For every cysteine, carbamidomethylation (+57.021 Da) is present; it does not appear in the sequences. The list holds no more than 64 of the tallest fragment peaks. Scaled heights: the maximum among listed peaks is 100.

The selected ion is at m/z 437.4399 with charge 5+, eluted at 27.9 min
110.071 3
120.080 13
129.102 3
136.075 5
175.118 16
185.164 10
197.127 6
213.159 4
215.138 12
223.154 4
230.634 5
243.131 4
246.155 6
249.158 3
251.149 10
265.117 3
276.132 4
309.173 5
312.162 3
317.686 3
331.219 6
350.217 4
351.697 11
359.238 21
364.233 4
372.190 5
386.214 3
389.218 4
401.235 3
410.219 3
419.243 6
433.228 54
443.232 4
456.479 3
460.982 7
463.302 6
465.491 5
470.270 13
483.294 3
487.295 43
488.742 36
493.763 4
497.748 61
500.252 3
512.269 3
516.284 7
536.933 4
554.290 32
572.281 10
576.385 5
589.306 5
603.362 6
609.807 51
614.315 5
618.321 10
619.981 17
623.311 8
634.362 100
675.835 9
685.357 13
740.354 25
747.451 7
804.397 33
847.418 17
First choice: IVLHLKEDQLEYLEERR
Confidence: secure, 99%
Could also be: none close
Mods: none; Elemental formula: C97H159N27O30; Calculated mass: 2182.1746 Da; Mass error: -5.3 ppm; From protein: Histidine kinase/HSP90-like ATPase domain-containing protein (PPAR00522_LOCUS4329, A0A7S0YC02); Order taken from the database: I1-V2
What each peak is:
* 175.118 = y1
* 331.219 = y2
* 230.634 = y3++
* 589.306 = y4
* 351.697 = y5++
* 433.228 = y6++
* 497.748 = y7++
* 554.290 = y8++
* 618.321 = y9++
* 675.835 = y10++
* 740.354 = y11++
* 804.397 = y12++
* 619.981 = y14+++
* 213.159 = b2
* 463.302 = b4
* 576.385 = b5
* 443.232 = y3-NH3
* 572.281 = y4-NH3
* 685.357 = y5-NH3
* 488.742 = y7-H2O++
* 609.807 = y9-NH3++
* 185.164 = a2
* 215.138 = int. LE-CO
* 223.154 = int. LH-CO
* 243.131 = int. LE
* 251.149 = int. LH
* 350.217 = int. VLH
* 364.233 = int. LHL
* 110.071 = imm H
* 136.075 = imm Y

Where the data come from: This sample is of Polytomella sp. SAG 198.80 origin. Cleavage enzyme: trypsin. Acquired on Q Exactive HF.